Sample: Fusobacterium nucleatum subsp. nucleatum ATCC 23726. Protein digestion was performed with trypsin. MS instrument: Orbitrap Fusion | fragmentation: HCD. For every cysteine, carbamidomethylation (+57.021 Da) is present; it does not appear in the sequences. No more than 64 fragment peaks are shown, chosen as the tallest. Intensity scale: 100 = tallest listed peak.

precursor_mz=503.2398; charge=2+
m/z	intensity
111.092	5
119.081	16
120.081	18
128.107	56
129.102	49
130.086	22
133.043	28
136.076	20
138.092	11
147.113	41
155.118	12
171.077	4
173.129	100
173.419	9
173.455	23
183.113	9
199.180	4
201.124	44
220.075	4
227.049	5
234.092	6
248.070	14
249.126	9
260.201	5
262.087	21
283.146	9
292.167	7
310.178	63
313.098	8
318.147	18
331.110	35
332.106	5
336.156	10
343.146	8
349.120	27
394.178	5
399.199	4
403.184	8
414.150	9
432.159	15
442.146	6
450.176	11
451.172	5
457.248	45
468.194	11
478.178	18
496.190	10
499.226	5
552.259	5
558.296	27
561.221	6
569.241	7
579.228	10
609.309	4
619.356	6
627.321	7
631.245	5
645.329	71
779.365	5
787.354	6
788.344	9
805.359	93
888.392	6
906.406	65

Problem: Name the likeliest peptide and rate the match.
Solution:
1. VTCSTFYK | 99%

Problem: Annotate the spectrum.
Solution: 173.129 -> a2, 805.359 -> y6, 645.329 -> y5, 906.406 -> y7, 310.178 -> y2, 129.102 -> y1-H2O, 457.248 -> y3, 201.124 -> b2, 147.113 -> y1, 331.110 -> internal-TCS-H2O, 133.043 -> Imm-C(cam), 558.296 -> y4, 349.120 -> internal-TCS, 130.086 -> y1-NH3, 262.087 -> internal-TC, 136.076 -> Imm-Y, 318.147 -> internal-STF-H2O, 120.081 -> Imm-F, 248.070 -> internal-CS, 336.156 -> internal-STF, 496.190 -> internal-CSTF, 249.126 -> internal-TF, 183.113 -> b2-H2O, 343.146 -> b3-H2O, 403.184 -> y6++, 292.167 -> y2-H2O, 627.321 -> y5-H2O, 888.392 -> y7-H2O, 787.354 -> y6-H2O, 234.092 -> internal-TC-CO, 394.178 -> y6-H2O++, 220.075 -> internal-CS-CO